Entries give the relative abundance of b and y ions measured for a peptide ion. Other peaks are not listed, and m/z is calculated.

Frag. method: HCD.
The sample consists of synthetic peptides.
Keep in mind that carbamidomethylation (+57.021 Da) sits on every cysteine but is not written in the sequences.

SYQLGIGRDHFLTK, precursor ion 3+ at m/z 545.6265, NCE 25
147.113 2 y1
248.160 4 y2
251.103 20 b2
323.190 1 y5 2+
361.245 2 y3
379.161 14 b3
380.703 1 y6 2+
458.754 1 y7 2+
487.264 6 y8 2+
492.245 2 b4
508.313 1 y4
543.806 4 y9 2+
549.267 1 b5
564.283 1 b10 2+
572.317 52 y10 2+
628.859 62 y11 2+
637.817 1 b11 2+
645.372 3 y5
662.351 1 b6
692.888 100 y12 2+
694.359 1 b12 2+
744.883 1 b13 2+
760.399 1 y6
774.420 4 y13 2+
973.521 1 y8
990.500 1 b9
1143.627 1 y10
1256.711 1 y11

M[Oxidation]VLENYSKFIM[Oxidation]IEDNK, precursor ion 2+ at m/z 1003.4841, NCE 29
147.113 18 y1
247.111 65 b2
261.156 100 y2
360.195 64 b3
376.183 42 y3
489.238 14 b4
505.225 34 y4
618.309 19 y5
702.347 20 y11 2+
759.369 31 y12 2+
765.345 46 y6
766.344 37 b6
823.890 35 y13 2+
878.429 36 y7
880.432 81 y14 2+
929.966 16 y15 2+
981.471 32 b8
1025.497 43 y8
1128.539 29 b9
1153.592 17 y9
1240.624 29 y10
1241.623 29 b10
1403.688 21 y11
1501.743 23 b12
1517.730 34 y12
1646.773 22 y13
1745.812 21 b14

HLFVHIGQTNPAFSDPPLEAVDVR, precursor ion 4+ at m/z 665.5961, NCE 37
175.119 16 y1
195.111 2 y3 2+
251.150 25 b2
274.187 100 y2
317.677 4 b5 2+
389.214 5 y3
398.219 6 b3
402.729 2 b7 2+
439.235 2 b12 3+
449.753 11 y8 2+
466.759 13 b8 2+
488.283 5 y4
497.287 10 b4
498.280 35 y9 2+
517.283 9 b9 2+
559.320 17 y5
574.304 77 b10 2+
622.830 12 b11 2+
634.346 12 b5
658.349 18 b12 2+
688.362 23 y6
731.883 2 b13 2+
747.430 9 b6
801.446 18 y7
804.452 3 b7
832.913 3 b15 2+
881.439 3 b16 2+
898.499 44 y8
932.510 4 b8
995.552 37 y9
1033.558 2 b9
1110.579 2 y10
1147.601 12 b10
1197.611 1 y11

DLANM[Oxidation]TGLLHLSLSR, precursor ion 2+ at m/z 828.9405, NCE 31
175.119 35 y1
229.118 52 b2
262.151 23 y2
300.155 20 b3
462.267 76 y4
575.351 55 y5
622.345 27 y11 2+
679.366 35 y12 2+
712.410 100 y6
714.885 24 y13 2+
825.494 74 y7
938.578 24 y8
995.600 91 y9
1096.647 86 y10
1243.683 26 y11

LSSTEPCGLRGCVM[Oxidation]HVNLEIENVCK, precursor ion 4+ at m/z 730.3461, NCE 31
147.113 61 y1
201.123 98 b2
307.143 100 y2
406.212 19 y3
520.255 39 y4
615.298 13 b6
649.297 33 y5
677.843 15 y11 2+
715.352 11 y18 3+
719.668 10 b19 3+
762.381 31 y6
801.046 99 y20 3+
838.391 34 b22 3+
871.414 17 b23 3+
877.743 10 y22 3+
891.424 32 y7
906.754 44 y23 3+
909.421 20 y15 2+
935.764 36 y24 3+
1004.508 43 y8
1072.524 11 y18 2+
1101.536 27 b10
1118.551 81 y9
1135.540 14 b20 2+
1158.557 11 b11
1201.066 34 y20 2+
1217.620 32 y10

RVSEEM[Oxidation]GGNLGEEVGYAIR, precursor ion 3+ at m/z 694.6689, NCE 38
175.119 37 y1
256.177 7 b2
288.203 10 y2
343.209 4 b3
359.240 19 y3
374.668 6 b6 2+
403.179 7 b7 2+
431.690 2 b8 2+
472.251 18 b4
488.711 3 b9 2+
522.303 16 y4
545.253 18 b10 2+
579.325 100 y5
601.294 29 b5
678.393 51 y6
748.329 21 b6
805.351 3 b7
807.436 48 y7
862.372 14 b8
862.383 14 b16 2+
936.479 26 y8
976.415 55 b9
993.500 83 y9
1089.499 6 b10
1106.584 13 y10
1146.521 7 b11
1275.563 3 b12

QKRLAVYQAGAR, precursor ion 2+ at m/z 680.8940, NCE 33
175.119 97 y1
246.156 6 y2
303.178 15 y3
374.215 22 y4
413.262 31 b3
494.290 10 b8 2+
502.273 15 y5
526.346 10 b4
529.809 10 b9 2+
552.817 40 y10 2+
558.320 13 b10 2+
593.838 9 b11 2+
597.383 9 b5
616.865 23 y11 2+
665.337 68 y6
696.452 21 b6
764.405 50 y7
835.442 76 y8
859.515 19 b7
948.526 100 y9
987.573 24 b8
1058.611 20 b9
1115.632 15 b10
1186.669 35 b11

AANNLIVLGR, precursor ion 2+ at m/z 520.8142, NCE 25
143.081 10 b2
175.119 2 y1
232.140 19 y2
257.124 6 b3
345.224 22 y3
371.167 10 b4
392.756 1 y7 2+
444.293 67 y4
449.777 10 y8 2+
484.251 27 b5
485.296 2 y9 2+
557.377 100 y5
597.336 6 b6
670.461 23 y6
696.404 3 b7
784.504 17 y7
809.488 2 b8
898.547 13 y8
969.584 1 y9